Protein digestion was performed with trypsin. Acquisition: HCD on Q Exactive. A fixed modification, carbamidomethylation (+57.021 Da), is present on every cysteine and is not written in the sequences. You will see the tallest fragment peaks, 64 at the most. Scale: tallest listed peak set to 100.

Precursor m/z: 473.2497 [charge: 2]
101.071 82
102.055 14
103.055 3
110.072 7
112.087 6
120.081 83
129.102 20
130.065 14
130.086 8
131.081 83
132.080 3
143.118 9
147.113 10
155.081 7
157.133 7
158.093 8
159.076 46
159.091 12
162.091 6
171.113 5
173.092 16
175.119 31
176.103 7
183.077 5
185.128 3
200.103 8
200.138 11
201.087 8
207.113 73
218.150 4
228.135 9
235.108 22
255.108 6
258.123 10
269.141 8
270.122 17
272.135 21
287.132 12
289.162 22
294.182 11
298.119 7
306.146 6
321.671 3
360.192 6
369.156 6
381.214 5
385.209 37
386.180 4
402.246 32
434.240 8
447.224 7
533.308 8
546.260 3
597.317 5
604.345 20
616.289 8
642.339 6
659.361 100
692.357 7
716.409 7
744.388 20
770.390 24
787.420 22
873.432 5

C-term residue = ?
R = arginine.

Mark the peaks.
175.119,y1
289.162,y2
402.246,y3
659.361,y5
787.420,y6
159.076,b2
287.132,b3
158.093,y1-NH3
272.135,y2-NH3
642.339,y5-NH3
321.671,y5-NH3++
770.390,y6-NH3
131.081,a2
386.180,int AQW
101.071,Imm-Q
112.087,Imm-R-NH3
159.091,Imm-W

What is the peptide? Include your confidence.
SAQWAINR
Estimated confidence: 98%

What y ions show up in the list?
y1, y2, y3, y5 and y6.